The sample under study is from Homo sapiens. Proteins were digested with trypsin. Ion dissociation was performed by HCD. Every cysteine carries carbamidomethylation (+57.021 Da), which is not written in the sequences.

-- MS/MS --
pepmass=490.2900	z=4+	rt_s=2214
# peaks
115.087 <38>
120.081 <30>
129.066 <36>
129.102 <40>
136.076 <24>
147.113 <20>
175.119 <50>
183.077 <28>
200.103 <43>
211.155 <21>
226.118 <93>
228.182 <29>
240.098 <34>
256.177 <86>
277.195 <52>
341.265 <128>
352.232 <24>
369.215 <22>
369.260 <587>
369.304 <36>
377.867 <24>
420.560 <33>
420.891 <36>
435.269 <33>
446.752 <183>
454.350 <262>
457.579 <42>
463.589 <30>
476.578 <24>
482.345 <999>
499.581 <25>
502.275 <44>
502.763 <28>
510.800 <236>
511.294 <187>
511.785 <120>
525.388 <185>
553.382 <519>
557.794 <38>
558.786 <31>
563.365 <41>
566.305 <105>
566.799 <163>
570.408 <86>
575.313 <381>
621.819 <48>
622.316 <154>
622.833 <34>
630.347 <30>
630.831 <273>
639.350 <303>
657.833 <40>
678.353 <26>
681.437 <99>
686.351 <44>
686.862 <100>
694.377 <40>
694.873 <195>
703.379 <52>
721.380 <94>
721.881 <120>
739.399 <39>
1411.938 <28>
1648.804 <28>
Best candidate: RVLLAQQEARTEFLRK
Probability: 0.99
Runners-up: none
Modified residues: none | Theoretical neutral mass: 1957.1221 Da | Precursor mass error: +4.5 ppm | Backbone bonds with an ion: 8 of 15 | Neutral mass: 1957.131 Da | Order not fixed by the main ion series: R1-V2, Q7-E8, A9-E12, F13-R15
Ions assigned: 147.113 (y1); 563.365 (y4); 510.800 (y8²⁺); 639.350 (y10²⁺); 703.379 (y11²⁺); 256.177 (b2); 369.260 (b3); 482.345 (b4); 553.382 (b5); 277.195 (b5²⁺); 681.437 (b6); 129.102 (y1-H2O); 630.347 (y10-H2O²⁺); 630.831 (y10-NH3²⁺); 694.377 (y11-H2O²⁺); 694.873 (y11-NH3²⁺); 120.081 (b2-NH3²⁺); 352.232 (b3-NH3); 228.182 (a2); 341.265 (a3); 454.350 (a4); 525.388 (a5); 200.103 (int. AQ)